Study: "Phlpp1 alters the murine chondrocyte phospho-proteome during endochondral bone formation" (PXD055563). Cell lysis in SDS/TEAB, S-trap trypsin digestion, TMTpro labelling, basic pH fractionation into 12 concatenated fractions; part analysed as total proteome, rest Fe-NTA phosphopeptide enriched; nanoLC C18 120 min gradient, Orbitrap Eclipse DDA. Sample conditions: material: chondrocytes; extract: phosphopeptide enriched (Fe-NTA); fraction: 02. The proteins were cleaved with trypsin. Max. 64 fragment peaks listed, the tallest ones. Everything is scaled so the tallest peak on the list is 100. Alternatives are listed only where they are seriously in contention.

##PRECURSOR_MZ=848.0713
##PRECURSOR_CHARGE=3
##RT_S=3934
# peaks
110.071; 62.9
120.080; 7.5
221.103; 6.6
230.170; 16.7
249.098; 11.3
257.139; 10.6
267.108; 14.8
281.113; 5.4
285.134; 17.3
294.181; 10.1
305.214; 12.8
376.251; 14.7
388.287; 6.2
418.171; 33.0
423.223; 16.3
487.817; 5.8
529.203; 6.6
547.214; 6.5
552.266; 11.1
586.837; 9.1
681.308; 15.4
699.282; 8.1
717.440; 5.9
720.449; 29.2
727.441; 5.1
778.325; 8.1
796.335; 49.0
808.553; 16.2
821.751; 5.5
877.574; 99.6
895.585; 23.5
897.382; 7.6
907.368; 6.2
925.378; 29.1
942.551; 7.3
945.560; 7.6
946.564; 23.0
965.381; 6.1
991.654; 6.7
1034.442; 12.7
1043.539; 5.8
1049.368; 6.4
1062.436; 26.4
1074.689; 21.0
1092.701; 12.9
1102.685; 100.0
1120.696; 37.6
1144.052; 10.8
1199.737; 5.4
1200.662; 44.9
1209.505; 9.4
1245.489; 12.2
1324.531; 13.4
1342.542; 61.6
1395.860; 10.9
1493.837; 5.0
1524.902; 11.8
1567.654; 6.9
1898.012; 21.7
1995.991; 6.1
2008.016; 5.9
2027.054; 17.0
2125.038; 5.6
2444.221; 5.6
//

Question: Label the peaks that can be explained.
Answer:
110.071 imm(H)
120.080 imm(F)
249.098 int(EH-18)
257.139 int(HF-28)
267.108 int(EH)
281.113 y2
285.134 int(HF)
294.181 int(PPV)
305.214 cleaved tag
376.251 b1
418.171 y3
423.223 int(PPVE)
487.817 b4-98(2+)
529.203 y4-18
547.214 y4
552.266 int(PPVEE)
681.308 int(PPVEEE)
699.282 int(PVEEED)
808.553 b2
877.574 b3-98
1049.368 y8
1102.685 b5-98
1199.737 b6-98
1200.662 b5
1245.489 y10
1324.531 y11-18
1342.542 y11
1395.860 b8-98
1493.837 b8
1524.902 b9-98
1567.654 y13
1898.012 b12-98
1995.991 b12
2027.054 b13-98
2125.038 b13

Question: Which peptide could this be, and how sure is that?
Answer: (+304.21)-AK(+304.21)S(+79.97)PQPPVEEEDEHFD (firm, 99%)

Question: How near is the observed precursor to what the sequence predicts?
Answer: Against the calculated m/z of 848.0713, the error is 0.0 ppm.

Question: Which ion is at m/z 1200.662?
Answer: That's b5 at m/z 1200.662, in other words the first 5 residues (AKSPQ), charge 1+.